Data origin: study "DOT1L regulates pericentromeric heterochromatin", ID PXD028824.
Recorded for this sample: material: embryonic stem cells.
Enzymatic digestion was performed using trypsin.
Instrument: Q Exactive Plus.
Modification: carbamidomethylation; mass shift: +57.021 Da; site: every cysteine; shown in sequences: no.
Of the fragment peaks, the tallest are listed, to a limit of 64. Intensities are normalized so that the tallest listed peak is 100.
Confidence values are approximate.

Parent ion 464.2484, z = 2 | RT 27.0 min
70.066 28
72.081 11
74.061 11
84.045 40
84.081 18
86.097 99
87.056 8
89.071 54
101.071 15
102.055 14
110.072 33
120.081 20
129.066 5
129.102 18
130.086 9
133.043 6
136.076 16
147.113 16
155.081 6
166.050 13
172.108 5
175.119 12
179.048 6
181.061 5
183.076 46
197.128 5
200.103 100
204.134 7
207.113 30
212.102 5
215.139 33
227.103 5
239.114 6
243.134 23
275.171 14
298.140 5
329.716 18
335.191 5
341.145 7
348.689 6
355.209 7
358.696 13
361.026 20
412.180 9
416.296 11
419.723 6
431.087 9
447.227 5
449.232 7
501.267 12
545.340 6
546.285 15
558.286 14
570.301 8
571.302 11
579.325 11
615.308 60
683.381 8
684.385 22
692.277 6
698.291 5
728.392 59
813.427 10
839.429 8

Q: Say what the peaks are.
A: {"b2+": 200.10, "imm. L/I": 86.10, "y7+": 615.31, "y8+": 728.39, "b2-NH3+": 183.08, "imm. E-H2O": 84.05, "imm. P": 70.07, "y1-H2O+": 129.10, "imm. K-NH3": 84.08, "y1+": 147.11, "imm. Q": 101.07, "y3+": 275.17, "y6+": 558.29, "imm. E": 102.06, "y5+": 501.27, "y1-NH3+": 130.09, "y9-NH3+": 839.43, "y2+": 204.13, "internal GGPE": 341.15, "internal GP": 155.08, "y9-H2O++": 419.72, "internal GGP": 212.10, "internal PEA": 298.14, "internal PE": 227.10, "a2+": 172.11, "internal AG": 129.07}

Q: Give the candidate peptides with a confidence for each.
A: AQIGGPEAGK (confidence 99%)

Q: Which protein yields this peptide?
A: Heat shock protein beta-1 (Hspb1, P14602), residues 193 to 202.